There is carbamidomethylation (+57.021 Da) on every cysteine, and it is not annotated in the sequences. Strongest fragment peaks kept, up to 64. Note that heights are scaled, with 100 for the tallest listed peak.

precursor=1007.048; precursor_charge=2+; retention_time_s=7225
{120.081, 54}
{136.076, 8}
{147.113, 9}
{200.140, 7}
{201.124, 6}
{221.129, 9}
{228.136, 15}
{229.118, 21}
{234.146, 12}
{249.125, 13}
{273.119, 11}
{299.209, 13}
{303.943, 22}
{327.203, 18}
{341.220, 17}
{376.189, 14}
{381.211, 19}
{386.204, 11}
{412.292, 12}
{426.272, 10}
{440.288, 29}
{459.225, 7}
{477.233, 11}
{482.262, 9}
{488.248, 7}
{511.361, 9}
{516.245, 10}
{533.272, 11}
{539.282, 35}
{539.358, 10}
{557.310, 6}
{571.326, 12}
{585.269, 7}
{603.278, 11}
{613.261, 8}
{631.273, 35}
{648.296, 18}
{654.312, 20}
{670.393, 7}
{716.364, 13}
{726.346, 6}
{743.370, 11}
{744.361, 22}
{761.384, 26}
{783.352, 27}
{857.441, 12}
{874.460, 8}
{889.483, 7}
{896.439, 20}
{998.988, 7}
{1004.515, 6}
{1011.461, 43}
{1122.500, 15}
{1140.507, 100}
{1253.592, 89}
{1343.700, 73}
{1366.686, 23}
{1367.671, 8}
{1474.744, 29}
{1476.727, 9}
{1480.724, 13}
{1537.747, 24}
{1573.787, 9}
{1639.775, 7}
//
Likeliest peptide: VGGILVMPIEDQLTQIMR
Confidence: 90%
Next best: none in contention
Mods: none | Elemental formula: C88H153N23O26S2 | Calculated monoisotopic mass: 2012.0799 Da | Share of listed intensity explained: 19% | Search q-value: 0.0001 | Protein: Protein-L-isoaspartate O-methyltransferase domain-containing protein 1 (Pcmtd1, P59913) | Neutral mass: 2012.081 Da
What each peak is: 1343.700 = y11; 440.288 = b5; 1474.744 = y12; 327.203 = b4; 299.209 = a4; 412.292 = a5; 539.358 = b6; 511.361 = a6; 1573.787 = y13; 670.393 = b7; 889.483 = y7; 1004.515 = y8
Probable second peptide in the scan: LDFTGNLIEDIEDGTFSK (2+, m/z 1007.49): 147.113 = y1; 229.118 = b2; 234.146 = y2; 376.189 = b3; 381.211 = y3; 477.233 = b4; 482.262 = y4; 539.282 = y5; 648.296 = b6; 654.312 = y6; 761.384 = b7; 783.352 = y7; 896.439 = y8; 1011.461 = y9; 1140.507 = y10; 1253.592 = y11; 1480.724 = y13; 1537.747 = y14

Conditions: This sample is of Mus musculus origin. Proximal and distal colonic epithelium of healthy wild-type mice were compared using a combined metabolomics, lipidomics and proteomics workflow. Each colon region was sampled from four mice in three biopsies each. The proteomics data are label-free. Protease: trypsin. Spectra were acquired by HCD fragmentation; the instrument was Q Exactive HF-X.